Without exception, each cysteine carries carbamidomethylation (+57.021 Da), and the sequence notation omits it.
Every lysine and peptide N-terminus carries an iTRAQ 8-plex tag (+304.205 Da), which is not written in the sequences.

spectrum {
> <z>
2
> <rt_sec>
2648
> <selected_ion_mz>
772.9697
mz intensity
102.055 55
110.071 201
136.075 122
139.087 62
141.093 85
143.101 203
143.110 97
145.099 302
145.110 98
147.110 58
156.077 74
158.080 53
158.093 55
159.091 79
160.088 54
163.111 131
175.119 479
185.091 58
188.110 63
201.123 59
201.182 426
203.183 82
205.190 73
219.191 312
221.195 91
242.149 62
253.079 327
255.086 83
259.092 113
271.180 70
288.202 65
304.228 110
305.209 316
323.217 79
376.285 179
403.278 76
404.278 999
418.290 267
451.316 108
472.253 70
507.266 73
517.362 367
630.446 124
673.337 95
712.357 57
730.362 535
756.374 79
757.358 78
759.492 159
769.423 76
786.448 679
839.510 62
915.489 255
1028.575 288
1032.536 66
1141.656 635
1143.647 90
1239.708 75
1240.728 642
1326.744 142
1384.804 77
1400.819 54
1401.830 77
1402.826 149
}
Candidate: VLIEPSINSIR, 0.99
Elemental formula: C62[13C]7H121N18[15N]O20
Precursor mass error: +0.5 ppm
Intensity explained: 42%
Backbone bonds with an ion: 6 of 10
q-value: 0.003
Protein match: Actin-related protein 2/3 complex subunit 4 (C7M84_000765, A0A423TVN9)
Location: 61-71
Neutral mass: 1543.925 Da
Residues the ladder does not order: P5-S9
Peak assignments: 102.055 [immonium E], 158.093 [y1-NH3], 175.119 [y1], 185.091 [int PS], 201.123 [int SI], 271.180 [y2-NH3], 288.202 [y2], 376.285 [a1], 404.278 [b1], 472.253 [y4-NH3], 517.362 [b2], 630.446 [b3], 759.492 [b4], 769.423 [y7-NH3], 786.448 [y7], 915.489 [y8], 1028.575 [y9], 1141.656 [y10], 1239.708 [b9-H2O]

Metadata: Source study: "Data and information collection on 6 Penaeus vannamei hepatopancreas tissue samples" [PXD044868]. Sample: Penaeus vannamei. Conditions of this sample: material: hepatopancreas; treatment: white spot syndrome virus infection; time: 12 h post infection. Cleavage enzyme: trypsin. Acquired on Q Exactive HF.